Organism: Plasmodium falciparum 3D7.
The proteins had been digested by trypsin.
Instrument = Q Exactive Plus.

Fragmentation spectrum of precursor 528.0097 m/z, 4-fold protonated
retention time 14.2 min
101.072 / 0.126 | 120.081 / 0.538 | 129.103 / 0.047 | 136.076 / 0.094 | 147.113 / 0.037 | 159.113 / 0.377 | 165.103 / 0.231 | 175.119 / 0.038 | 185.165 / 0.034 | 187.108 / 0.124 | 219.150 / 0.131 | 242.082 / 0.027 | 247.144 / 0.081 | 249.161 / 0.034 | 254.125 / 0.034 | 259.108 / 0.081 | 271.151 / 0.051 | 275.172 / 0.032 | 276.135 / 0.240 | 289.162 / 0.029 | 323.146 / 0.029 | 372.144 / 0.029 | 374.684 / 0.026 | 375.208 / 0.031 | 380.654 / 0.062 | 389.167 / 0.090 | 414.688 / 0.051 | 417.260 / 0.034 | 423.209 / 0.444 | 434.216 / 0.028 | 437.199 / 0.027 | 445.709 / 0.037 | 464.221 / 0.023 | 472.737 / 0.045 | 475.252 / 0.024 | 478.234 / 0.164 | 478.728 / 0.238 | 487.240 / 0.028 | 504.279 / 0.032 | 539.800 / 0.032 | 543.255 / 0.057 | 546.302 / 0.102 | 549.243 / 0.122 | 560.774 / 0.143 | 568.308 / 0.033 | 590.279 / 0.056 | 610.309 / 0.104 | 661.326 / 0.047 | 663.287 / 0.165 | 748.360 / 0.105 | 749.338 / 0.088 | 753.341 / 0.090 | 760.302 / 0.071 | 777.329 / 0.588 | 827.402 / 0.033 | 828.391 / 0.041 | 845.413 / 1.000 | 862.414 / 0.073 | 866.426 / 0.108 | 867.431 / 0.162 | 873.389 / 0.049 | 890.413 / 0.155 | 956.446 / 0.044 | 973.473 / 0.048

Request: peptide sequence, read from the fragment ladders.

Precursor neutral mass is 2108.010 Da (m/z 528.0097, charge state 4+).

y ions in order from the C-terminus, measured from water plus a proton (19.018):
y1 175.119: +156.101 = R
y2 289.162: +114.043 = N
y3 417.260: +128.098 = K
y4 546.302: +129.042 = E
y5 661.326: +115.024 = D
y6 748.360: +87.034 = S
y7 845.413: +97.053 = P
y8 973.473: +128.060 = Q
From the last y ion to the intact peptide (MH+): 1135.54 = an unread stretch

b series, reading in from the N-terminus, initial value a proton (1.007):
b2 271.151: +270.144 = a gap (could be N + R, in either order)
b3 434.216: +163.065 = Y
b4 549.243: +115.027 = D
b5 663.287: +114.044 = N
b6 777.329: +114.042 = N
b7 890.413: +113.084 = L/I

Joining the ladders at b 890.413 and y 973.473: 246.14 = a gap (could be F + V, in either order)

So far the sequence reads (270.144 Da)YDNNL(246.14 Da)QPSDEKNR, with masses in place of the unread parts. L stands for leucine or isoleucine, which have the same mass.

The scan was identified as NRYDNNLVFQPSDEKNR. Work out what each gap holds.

270.144: NR, 270.144 by calculation
246.14: VF, 246.137 by calculation
Total: 2108.004 Da calculated, 2108.010 Da from the precursor.

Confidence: high
Peak assignments:
  101.072 Q immonium
  120.081 F immonium
  136.076 Y immonium
  175.119 y1
  219.150 VF-CO internal
  247.144 VF internal
  254.125 b2-NH3
  271.151 b2
  276.135 FQ internal
  289.162 y2
  374.684 y6(2+)
  380.654 b6-NH3(2+)
  389.167 b6(2+)
  417.260 y3
  423.209 y7(2+)
  434.216 b3
  437.199 b7-NH3(2+)
  445.709 b7(2+)
  478.234 y8-H2O(2+)
  478.728 y8-NH3(2+)
  487.240 y8(2+)
  546.302 y4
  549.243 b4
  560.774 y9(2+)
  610.309 y10(2+)
  661.326 y5
  663.287 b5
  748.360 y6
  749.338 a6
  760.302 b6-NH3
  777.329 b6
  827.402 y7-H2O
  828.391 y7-NH3
  845.413 y7
  862.414 a7
  873.389 b7-NH3
  890.413 b7
  956.446 y8-NH3
  973.473 y8